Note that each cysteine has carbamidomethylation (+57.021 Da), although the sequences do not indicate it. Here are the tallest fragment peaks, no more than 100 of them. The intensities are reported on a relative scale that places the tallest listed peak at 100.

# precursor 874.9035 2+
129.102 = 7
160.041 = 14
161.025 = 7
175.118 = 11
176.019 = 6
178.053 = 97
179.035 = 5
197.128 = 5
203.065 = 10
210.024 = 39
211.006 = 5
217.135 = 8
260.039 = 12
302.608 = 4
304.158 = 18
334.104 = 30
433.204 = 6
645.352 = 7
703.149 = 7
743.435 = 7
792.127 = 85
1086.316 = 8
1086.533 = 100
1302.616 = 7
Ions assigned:
y1 +R	175.118
y2 +E	304.158
y3 +E	433.204
y5 +VL	645.352
y9	1086.533
y11 +TD	1302.616
b2 +SD	203.065
b3 +M	334.104
Likeliest peptide: SDMLTDPSQEVLEER
Conf.: very strong
Modified residues: none | Elemental formula: C71H117N19O30S | Monoisotopic mass: 1747.7934 Da | Precursor mass error: -0.6 ppm | Share of listed intensity explained: 37% | Cleavages seen: 8 of 14 | Protein's organism: Mus musculus | Observed mass: 1747.792 Da | Residues whose order the peaks leave open: S1-D2, T5-D6, P7-E10, V11-L12

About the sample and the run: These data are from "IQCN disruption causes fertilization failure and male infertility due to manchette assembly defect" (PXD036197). Species: Mus musculus. Sample details: strain: C57BL/6J; material: testis; time: 8 weeks of age; extract: calmodulin immunoprecipitation eluate. Protein digestion was performed with trypsin. Run on Q Exactive HF. Processing: isotope clusters collapsed and converted to charge 1; other peaks left as measured.